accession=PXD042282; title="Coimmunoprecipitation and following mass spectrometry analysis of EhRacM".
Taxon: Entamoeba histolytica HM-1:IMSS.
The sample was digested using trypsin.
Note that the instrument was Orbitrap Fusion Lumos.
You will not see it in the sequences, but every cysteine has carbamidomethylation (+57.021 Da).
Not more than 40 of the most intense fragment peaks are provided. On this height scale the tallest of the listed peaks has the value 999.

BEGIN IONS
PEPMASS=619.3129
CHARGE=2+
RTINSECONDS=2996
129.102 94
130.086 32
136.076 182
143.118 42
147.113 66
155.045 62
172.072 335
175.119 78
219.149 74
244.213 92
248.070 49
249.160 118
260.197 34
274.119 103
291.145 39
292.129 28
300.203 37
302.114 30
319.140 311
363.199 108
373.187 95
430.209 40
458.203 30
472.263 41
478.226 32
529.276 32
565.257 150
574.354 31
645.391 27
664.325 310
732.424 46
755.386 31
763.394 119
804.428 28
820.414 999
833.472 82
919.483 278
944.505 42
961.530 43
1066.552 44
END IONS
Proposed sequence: GNFVGVVSDSTR [high, 99%]
Calculated mass: 1236.6099 Da | Precursor mass error: +1.1 ppm | Matched intensity: 66% | Order not shown by the fragments: G1-N2, S10-T11
Fragment assignments:
155.045,b(2)-NH3
172.072,b(2)
175.119,y(1)
291.145,a(3)
302.114,b(3)-NH3
319.140,b(3)
363.199,y(3)
458.203,b(5)-NH3
478.226,y(4)
565.257,y(5)
664.325,y(6)
763.394,y(7)
820.414,y(8)
919.483,y(9)
1066.552,y(10)